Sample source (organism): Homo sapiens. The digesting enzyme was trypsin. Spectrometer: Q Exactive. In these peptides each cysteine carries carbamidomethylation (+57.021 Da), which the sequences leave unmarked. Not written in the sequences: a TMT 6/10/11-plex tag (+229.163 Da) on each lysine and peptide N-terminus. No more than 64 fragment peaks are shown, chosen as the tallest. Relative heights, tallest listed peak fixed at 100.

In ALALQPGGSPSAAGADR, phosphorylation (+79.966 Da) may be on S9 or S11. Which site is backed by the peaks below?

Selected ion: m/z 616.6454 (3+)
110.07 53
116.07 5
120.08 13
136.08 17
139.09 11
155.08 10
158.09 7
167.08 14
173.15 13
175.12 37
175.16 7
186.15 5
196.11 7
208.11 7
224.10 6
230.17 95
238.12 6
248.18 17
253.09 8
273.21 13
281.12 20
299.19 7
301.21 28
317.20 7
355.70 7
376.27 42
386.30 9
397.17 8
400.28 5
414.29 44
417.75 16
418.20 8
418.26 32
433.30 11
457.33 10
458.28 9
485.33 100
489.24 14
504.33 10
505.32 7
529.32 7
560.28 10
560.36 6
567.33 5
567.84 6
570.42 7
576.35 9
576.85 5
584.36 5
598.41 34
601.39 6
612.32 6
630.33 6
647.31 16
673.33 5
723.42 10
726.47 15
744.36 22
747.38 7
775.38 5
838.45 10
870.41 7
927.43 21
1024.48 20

Ion(s) y_7 at 647.31 and y_8 at 744.36: match for S9, no match for S11. The modification sits at S9, so the peptide is ALALQPGGS(+79.97)PSAAGADR.

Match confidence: confident, 99%
Labelled peaks: int. PG at 155.08, y_1-NH3 at 158.09, y_1 at 175.12, intact tag at 230.17, a_1 at 273.21, b_1 at 301.21, a_2 at 386.30, b_2 at 414.29, y_4 at 418.20, a_3 at 457.33, b_3 at 485.33, y_5 at 489.24, y_6 at 560.28, a_4 at 570.42, b_4 at 598.41, y_7 at 647.31, b_5 at 726.47, y_8 at 744.36, y_10-H3PO4 at 870.41, y_11-H3PO4 at 927.43, y_12-H3PO4 at 1024.48